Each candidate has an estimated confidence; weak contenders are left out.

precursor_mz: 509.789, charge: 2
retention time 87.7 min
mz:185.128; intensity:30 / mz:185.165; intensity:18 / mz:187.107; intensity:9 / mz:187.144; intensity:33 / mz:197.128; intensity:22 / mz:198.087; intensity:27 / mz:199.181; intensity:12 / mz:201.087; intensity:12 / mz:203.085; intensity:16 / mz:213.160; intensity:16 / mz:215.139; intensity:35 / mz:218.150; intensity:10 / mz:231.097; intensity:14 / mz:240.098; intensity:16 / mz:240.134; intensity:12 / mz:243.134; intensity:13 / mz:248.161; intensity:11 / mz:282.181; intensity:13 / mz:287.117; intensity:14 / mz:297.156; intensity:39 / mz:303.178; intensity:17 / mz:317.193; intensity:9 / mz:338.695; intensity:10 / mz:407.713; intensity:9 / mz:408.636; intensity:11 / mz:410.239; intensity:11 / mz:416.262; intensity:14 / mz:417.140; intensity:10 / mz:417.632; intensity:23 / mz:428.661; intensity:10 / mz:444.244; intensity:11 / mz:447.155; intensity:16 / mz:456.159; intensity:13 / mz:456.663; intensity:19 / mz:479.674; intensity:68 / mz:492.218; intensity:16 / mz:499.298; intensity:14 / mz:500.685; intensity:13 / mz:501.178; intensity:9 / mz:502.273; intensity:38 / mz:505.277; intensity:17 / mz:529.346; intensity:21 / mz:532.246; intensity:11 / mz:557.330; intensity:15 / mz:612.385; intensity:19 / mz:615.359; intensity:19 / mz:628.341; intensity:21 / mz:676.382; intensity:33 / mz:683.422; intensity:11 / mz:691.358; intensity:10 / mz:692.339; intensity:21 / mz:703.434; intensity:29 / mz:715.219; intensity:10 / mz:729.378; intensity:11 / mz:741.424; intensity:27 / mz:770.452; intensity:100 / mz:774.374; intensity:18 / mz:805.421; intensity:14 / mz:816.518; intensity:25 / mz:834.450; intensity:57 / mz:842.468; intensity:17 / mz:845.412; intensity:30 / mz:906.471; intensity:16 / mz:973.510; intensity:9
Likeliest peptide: AISAM(ox)LLQR [high, 90%]
Elemental formula: C43H79N13O13S
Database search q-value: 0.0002
Interpreted peaks:
b2	185.128
y2	303.178
y5²⁺	338.695
y3	416.262
y4	529.346
y5-CH4SO	612.385
y5	676.382
y6-CH4SO	683.422
y7-CH4SO	770.452
y7	834.450
Probably mixed in: IAEIEKALEENNR, charge 3, m/z 510.27; its peaks: y4 532.246, y6 774.374, y7 845.412, y8 973.510

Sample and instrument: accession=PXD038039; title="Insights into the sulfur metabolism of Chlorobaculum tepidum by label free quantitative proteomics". The sample analysed here came from Chlorobaculum tepidum TLS. Experimental condition: material: whole cell lysate; time: 40 hours post incubation. Protease used: trypsin. Precursor fragmentation: HCD.